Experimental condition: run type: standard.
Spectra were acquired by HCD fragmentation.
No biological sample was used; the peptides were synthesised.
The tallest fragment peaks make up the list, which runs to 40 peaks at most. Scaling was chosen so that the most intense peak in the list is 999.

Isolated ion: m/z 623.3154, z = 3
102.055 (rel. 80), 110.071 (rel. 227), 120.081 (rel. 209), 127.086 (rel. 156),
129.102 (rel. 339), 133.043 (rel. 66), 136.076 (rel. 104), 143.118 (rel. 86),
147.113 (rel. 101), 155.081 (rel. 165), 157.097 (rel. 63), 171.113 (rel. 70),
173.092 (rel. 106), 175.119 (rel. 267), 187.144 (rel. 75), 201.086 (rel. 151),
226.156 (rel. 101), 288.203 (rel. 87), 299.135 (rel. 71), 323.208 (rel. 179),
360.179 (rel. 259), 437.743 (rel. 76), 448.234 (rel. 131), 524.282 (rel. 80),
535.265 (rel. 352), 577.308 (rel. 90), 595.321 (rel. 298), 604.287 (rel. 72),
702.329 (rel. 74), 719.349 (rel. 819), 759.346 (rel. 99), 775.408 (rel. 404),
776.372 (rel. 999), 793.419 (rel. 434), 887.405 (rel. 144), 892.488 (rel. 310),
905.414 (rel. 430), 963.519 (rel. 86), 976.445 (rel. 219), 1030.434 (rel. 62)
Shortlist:
- GSGPPKAPTVAEGPSSC[+57.0215]LR (99%)
Chemical formula: C78H130N24O27S
Precursor mass error: -0.8 ppm
Matched intensity: 86%
Peak assignments: 175.119 [y(1) +R]; 288.203 [y(2) +L]; 448.234 [y(3) +C[+57.0215]]; 535.265 [y(4) +S]; 719.349 [y(6) +PS]; 360.179 [y(6)++]; 776.372 [y(7) +G]; 905.414 [y(8) +E]; 976.445 [y(9) +A]; 299.135 [b(4)]; 524.282 [b(6) +PK]; 595.321 [b(7) +A]; 793.419 [b(9) +PT]; 892.488 [b(10) +V]; 963.519 [b(11) +A]; 604.287 [y(5)-H2O]; 702.329 [y(6)-NH3]; 759.346 [y(7)-NH3]; 887.405 [y(8)-H2O]; 577.308 [b(7)-H2O]; 775.408 [b(9)-H2O]; 437.743 [b(10)-H2O++]; 127.086 [GP-CO internal]; 143.118 [VA-CO internal]; 155.081 [GP internal]; 171.113 [VA internal]; 173.092 [AE-CO internal]; 201.086 [AE internal]; 226.156 [PK internal]; 323.208 [PPK internal]; 102.055 [Imm-E]; 133.043 [Imm-C(cam)]